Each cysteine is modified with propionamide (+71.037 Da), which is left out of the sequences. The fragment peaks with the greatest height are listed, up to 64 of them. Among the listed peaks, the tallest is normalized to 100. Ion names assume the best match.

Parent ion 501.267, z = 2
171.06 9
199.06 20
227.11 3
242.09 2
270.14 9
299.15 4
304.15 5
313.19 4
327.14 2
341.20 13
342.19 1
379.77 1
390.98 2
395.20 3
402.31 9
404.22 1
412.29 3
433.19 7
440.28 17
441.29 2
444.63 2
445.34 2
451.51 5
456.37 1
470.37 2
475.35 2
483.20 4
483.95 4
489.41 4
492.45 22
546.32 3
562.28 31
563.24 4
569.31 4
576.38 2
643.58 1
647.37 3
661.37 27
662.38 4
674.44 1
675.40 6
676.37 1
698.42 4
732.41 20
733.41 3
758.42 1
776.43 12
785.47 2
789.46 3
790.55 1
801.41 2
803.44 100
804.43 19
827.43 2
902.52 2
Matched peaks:
- 304.15: y2
- 433.19: y3
- 562.28: y4
- 661.37: y5
- 732.41: y6
- 803.44: y7
- 402.31: y7 2+
- 199.06: b2
- 270.14: b3
- 341.20: b4
- 440.28: b5
- 569.31: b6
- 698.42: b7
- 827.43: b8
- 171.06: a2
- 313.19: a4
- 412.29: a5
- 492.45: parent-H2O 2+
- 441.29: b5 iso1
- 563.24: y4 iso1
- 662.38: y5 iso1
- 733.41: y6 iso1
- 804.43: y7 iso1
Suggested sequence: VVAAVEEER (99%)
PTMs: none | Formula: C42H72N12O16 | Calculated monoisotopic mass: 1000.5189 Da | Share of listed intensity explained: 80% | Bond coverage: 7 of 8

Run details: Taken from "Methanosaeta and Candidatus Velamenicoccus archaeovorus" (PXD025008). Sample details: run type: fraction series; organism: Methanosaeta and Candidatus Velamenicoccus archaeovorus (enrichment culture); material: cells; medium: methanogenic medium with limonene as carbon source; extract: 10 000 S pellet (10kS cells); fraction: gel slice 02. Digestion: trypsin. Tandem mass spectra were obtained on LTQ Orbitrap Velos by means of CID fragmentation. The fragment scans are low resolution (about ±0.5 m/z).